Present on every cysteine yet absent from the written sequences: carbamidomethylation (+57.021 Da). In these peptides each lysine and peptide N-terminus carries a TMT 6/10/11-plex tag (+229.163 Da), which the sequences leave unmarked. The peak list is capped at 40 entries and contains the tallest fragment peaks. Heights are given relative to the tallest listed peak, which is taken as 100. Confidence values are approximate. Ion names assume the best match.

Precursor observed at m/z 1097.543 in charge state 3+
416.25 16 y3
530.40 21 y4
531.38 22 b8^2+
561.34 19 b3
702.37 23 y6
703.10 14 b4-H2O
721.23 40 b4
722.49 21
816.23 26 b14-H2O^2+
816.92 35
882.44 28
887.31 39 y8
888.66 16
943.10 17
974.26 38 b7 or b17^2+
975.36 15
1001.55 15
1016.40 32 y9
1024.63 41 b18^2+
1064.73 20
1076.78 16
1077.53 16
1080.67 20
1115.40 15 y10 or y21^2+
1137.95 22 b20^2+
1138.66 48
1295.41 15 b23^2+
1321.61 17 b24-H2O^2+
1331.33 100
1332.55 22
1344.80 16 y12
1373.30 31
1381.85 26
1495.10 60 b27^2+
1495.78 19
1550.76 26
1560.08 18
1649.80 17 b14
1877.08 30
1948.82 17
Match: EAMCPGVSGEDSSLLLATQVEGQATNLQR - 90%
Molecular formula: C133[13C]4H229N38[15N]O50S2 | Protein's organism: Homo sapiens | Measured neutral mass: 3289.607 Da | Order not shown by the fragments: E1-M3, P5-S8, G9-L14, L15-A17, Q19-V20, G22-Q23, A24-T25, Q28-R29

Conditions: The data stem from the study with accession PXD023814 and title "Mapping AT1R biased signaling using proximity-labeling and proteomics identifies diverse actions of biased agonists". The sample comes from Homo sapiens. Proteolytic enzyme: trypsin. The peptide ions were fragmented by CID. Fragments were measured at unit resolution, so match them within 0.5 m/z.